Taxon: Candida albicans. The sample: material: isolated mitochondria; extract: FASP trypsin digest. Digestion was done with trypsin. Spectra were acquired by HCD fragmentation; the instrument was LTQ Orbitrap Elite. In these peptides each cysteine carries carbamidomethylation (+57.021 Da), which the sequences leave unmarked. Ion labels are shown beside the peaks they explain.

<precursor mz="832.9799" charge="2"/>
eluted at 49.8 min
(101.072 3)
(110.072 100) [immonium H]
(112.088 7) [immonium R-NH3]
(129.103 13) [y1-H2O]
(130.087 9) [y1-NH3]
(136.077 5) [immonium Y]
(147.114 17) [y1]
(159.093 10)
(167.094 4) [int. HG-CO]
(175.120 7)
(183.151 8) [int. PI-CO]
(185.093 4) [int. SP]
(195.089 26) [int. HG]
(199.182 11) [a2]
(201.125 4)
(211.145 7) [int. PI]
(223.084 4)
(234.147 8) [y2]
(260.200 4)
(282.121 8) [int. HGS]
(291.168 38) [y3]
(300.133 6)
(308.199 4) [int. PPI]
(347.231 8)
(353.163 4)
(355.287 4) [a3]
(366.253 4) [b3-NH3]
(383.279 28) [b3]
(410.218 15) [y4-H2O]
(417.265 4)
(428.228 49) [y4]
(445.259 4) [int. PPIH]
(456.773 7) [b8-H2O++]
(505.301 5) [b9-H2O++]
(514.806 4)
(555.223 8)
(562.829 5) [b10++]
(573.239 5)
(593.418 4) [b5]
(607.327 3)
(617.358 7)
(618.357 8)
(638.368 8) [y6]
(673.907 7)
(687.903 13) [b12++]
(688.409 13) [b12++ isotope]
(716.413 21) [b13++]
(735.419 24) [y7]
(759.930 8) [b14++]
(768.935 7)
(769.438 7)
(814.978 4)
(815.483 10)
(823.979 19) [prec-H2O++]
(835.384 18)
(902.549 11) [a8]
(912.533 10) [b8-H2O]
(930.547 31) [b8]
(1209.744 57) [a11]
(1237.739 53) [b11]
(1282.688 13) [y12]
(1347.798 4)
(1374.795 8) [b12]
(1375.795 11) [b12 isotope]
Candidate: LIRPIYSSPPIHGSK (0.99)
Error: +2.6 ppm; Bonds covered: 9 of 14; Protein match: Aspartate transaminase (AAT1, A0A1D8PHC9); Residues: 318-332; Protein's organism: Candida albicans